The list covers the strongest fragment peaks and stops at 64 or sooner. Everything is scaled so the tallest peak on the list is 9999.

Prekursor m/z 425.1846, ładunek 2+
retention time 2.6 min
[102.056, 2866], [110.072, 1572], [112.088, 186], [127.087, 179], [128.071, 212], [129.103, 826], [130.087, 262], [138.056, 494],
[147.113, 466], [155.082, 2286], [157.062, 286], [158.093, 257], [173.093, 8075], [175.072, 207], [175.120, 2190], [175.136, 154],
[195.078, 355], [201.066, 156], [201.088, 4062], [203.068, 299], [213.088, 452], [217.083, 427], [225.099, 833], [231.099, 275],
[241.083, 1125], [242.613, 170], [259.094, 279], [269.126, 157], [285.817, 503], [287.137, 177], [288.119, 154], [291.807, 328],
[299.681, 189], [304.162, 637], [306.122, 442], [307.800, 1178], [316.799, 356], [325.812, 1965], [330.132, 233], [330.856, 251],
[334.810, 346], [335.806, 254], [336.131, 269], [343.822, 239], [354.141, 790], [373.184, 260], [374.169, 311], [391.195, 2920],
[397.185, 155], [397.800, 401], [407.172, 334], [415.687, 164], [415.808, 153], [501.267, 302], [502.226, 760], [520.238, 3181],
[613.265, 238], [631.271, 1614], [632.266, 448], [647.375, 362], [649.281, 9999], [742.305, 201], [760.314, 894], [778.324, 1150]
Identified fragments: y1 (175.120) | y2 (304.162) | y3 (391.195) | y4 (520.238) | y5 (649.281) | y6 (778.324) | b2 (201.088) | b3 (330.132) | y1-NH3 (158.093) | y2-NH3 (287.137) | y3-H2O (373.184) | y3-NH3 (374.169) | y4-H2O (502.226) | y5-H2O (631.271) | y6-H2O (760.314) | a2 (173.093) | internal-ES (217.083) | internal-EE-CO (231.099) | internal-EE-H2O (241.083) | internal-EE (259.094) | immonium E (102.056) | immonium R-NH3 (112.088)
Shortlist:
* AEEESER 99%
Mods: none
Calculated mass: 848.3512 Da
Precursor error: +4.1 ppm
Matched intensity: 68%
Backbone bonds with an ion: 6 of 6
Observed mass: 848.355 Da

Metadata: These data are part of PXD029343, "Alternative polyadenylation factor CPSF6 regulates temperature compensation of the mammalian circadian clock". The sample was sourced from Homo sapiens. Sample details: strain: U-2 OS; material: cells. The protein sample was treated with trypsin for digestion. These are HCD spectra acquired on Q Exactive HF.